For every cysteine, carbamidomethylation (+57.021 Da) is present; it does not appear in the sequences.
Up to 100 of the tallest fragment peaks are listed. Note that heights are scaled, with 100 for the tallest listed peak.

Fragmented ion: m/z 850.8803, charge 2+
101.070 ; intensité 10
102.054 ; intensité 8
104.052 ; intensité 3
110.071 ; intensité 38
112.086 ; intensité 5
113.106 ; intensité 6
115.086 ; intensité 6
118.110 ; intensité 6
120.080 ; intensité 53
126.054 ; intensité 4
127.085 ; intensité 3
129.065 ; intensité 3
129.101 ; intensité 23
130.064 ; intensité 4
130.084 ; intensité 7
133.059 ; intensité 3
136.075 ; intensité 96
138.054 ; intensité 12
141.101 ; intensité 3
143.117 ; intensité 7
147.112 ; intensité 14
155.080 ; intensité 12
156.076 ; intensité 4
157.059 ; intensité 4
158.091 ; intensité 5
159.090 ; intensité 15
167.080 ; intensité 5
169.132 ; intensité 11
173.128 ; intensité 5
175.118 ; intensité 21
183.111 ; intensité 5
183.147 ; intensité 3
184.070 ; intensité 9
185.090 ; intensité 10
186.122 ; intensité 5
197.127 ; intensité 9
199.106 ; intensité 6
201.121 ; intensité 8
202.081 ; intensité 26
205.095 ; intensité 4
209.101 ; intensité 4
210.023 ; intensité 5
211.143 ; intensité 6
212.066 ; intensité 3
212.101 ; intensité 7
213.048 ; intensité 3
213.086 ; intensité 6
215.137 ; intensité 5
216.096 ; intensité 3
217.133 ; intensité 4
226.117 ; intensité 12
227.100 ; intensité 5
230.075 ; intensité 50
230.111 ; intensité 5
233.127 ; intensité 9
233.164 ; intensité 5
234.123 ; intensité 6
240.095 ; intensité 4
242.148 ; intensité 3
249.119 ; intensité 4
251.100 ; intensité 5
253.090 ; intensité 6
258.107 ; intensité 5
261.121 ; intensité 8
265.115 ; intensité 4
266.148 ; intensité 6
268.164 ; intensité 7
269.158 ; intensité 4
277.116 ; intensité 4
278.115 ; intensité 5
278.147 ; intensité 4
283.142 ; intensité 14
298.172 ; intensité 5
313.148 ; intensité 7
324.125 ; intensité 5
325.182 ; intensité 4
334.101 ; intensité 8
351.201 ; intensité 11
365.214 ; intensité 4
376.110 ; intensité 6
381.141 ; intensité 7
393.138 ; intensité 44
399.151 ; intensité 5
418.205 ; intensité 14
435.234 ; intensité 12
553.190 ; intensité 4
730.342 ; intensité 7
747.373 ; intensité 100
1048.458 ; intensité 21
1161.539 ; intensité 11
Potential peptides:
1) NDYFLGEDPQSPYR, probability 0.99
Elemental formula: C76H105N19O26 | Monoisotopic mass: 1699.7478 Da | Mass error: -1.0 ppm | Matched intensity: 57% | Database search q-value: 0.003 | Species: Clonorchis sinensis | Measured neutral mass: 1699.746 Da | Termini: one end was not made by the enzyme | Residues the ladder does not order: N1-D2, G6-D8, P9-S11, P12-Y13
Fragment assignments: immonium Q (101.070); immonium E (102.054); immonium R-NH3 (112.086); immonium F (120.080); immonium Y (136.075); y1-NH3+ (158.091); internal SP-H2O (167.080); y1+ (175.118); internal SP (185.090); a2+ (202.081); b2-H2O+ (212.066); b2-NH3+ (213.048); internal DP (213.086); internal QS (216.096); internal PQ (226.117); b2+ (230.075); internal PY-CO (233.127); internal PY (261.121); internal PQS (313.148); b3-NH3+ (376.110); b3+ (393.138); internal GEDP (399.151); y3-NH3+ (418.205); y3+ (435.234); y6-NH3+ (730.342); y6+ (747.373); y9+ (1048.458); y10+ (1161.539)

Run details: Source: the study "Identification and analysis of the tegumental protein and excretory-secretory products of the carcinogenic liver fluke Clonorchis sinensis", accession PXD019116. The study covers Rattus norvegicus and Clonorchis sinensis. Proteome characterisation of adult Clonorchis sinensis liver flukes, a carcinogenic parasite, to find excretory-secretory products, tegument proteins and outer surface proteins. Three fractions were each analysed once: 6-h culture supernatant, sequentially extracted tegument, and surface-biotinylated proteins purified by streptavidin. Proteolysis was carried out with trypsin. Instrument used: LTQ Orbitrap Elite.